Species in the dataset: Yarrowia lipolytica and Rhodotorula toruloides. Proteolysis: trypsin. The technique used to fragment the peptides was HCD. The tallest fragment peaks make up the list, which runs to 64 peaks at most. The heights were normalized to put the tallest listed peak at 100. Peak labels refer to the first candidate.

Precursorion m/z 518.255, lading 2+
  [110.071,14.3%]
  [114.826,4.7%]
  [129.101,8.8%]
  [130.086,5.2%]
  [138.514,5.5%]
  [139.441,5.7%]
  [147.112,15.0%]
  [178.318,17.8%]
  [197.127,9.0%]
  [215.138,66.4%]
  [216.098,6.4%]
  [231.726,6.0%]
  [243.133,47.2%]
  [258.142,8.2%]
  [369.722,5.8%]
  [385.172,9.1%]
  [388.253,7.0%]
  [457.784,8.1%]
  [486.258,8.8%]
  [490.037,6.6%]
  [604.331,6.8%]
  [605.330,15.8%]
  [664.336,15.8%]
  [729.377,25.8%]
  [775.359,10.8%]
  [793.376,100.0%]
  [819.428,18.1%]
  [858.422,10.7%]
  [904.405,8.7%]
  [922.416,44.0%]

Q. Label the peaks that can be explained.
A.
y_1 +K 147.112
y_3 +LQ 388.253
y_5 +EM[Oxidation] 664.336
y_6 +E 793.376
y_7 +E 922.416
b_2 +LE 243.133
y_1-H2O 129.101
y_1-NH3 130.086
y_2-NH3 258.142
y_6-CH4SO 729.377
y_6-H2O 775.359
y_7-CH4SO 858.422
y_7-H2O 904.405
a_2 215.138
parent-CH4SO(2+) 486.258

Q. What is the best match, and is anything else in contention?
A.
1. LEEEM[Oxidation]LQK (high)